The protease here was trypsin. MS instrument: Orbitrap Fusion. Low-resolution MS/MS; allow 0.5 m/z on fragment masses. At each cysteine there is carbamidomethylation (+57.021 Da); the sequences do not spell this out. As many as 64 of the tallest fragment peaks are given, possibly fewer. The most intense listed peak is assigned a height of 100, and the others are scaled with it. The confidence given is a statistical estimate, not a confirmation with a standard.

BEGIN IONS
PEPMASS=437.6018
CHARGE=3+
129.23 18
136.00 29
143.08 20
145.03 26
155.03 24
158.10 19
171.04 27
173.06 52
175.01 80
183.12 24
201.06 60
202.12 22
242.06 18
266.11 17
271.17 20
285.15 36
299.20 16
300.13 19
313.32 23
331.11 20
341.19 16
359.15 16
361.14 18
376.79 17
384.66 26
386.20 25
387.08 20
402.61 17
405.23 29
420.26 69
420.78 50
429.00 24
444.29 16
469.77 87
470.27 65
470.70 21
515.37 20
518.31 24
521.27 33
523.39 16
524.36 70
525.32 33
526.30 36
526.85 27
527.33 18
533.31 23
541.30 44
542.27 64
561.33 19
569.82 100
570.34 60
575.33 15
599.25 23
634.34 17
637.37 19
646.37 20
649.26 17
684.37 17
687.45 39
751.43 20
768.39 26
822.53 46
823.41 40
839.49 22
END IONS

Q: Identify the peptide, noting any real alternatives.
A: ATSLVANLPIRR - almost certain, 99%

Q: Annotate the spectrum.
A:
569.82 → y10++
469.77 → y8++
175.01 → y1
420.26 → y7++
173.06 → b2
541.30 → y4
526.30 → y9++
384.66 → y6++
768.39 → y6
145.03 → a2
155.03 → b2-H2O
839.49 → y7
331.11 → y2
637.37 → y5-NH3
242.06 → b3-H2O
444.29 → y3

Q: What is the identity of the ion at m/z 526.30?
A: m/z 526.30 corresponds to y9++, i.e. the last 9 residues (LVANLPIRR), charge 2+.

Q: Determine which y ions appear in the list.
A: y1, y2, y3, y4, y6, y7, y8, y9 and y10.

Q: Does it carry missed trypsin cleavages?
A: It contains 1, located after R11.

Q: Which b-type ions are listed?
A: b2.